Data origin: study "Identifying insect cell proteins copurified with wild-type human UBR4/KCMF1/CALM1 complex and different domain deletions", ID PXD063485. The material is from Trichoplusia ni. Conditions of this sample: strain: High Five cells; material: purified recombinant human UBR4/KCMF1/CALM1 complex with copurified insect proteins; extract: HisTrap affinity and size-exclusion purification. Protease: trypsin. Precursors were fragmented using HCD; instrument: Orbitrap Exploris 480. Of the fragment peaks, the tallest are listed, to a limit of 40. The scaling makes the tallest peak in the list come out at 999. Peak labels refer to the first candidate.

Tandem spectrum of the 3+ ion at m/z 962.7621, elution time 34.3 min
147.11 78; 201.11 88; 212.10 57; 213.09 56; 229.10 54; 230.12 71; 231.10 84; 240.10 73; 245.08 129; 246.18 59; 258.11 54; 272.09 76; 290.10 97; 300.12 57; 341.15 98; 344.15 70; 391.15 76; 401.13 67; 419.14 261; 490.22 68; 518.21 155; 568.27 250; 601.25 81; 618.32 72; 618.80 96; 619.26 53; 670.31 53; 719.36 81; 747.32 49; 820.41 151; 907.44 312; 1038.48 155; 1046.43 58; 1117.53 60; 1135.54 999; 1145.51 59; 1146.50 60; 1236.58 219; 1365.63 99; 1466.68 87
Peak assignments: 147.11 = y1 | 201.11 = internal PM-CO | 212.10 = internal TQ-H2O | 213.09 = internal ET-H2O | 229.10 = internal PM | 230.12 = internal TQ | 231.10 = internal ET | 240.10 = internal EQ-H2O | 245.08 = internal DE | 246.18 = y2 | 258.11 = internal EQ | 272.09 = b3-H2O | 290.10 = b3 | 344.15 = internal DEV | 391.15 = a4 | 401.13 = b4-H2O | 419.14 = b4 | 490.22 = a5 | 518.21 = b5 | 568.27 = y10 2+ | 601.25 = b6-H2O | 618.32 = y5 | 618.80 = y11 2+ | 619.26 = b6 | 719.36 = y6 | 747.32 = b7 | 820.41 = y7 | 907.44 = y8 | 1038.48 = y9 | 1046.43 = b10-H2O | 1117.53 = y10-H2O | 1135.54 = y10 | 1145.51 = b11-H2O | 1146.50 = b11-NH3 | 1236.58 = y11 | 1365.63 = y12 | 1466.68 = y13
Interpretation: SSDEVTQSETVEQTETPMSTTNEEVK
Certainty: almost certain, 99%
Modified residues: none
Error: +1.3 ppm
Bond coverage: 16 of 25
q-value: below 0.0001
Precursor neutral mass: 2885.264 Da
Order not shown by the fragments: S1-D3, S8-Q13, N22-E24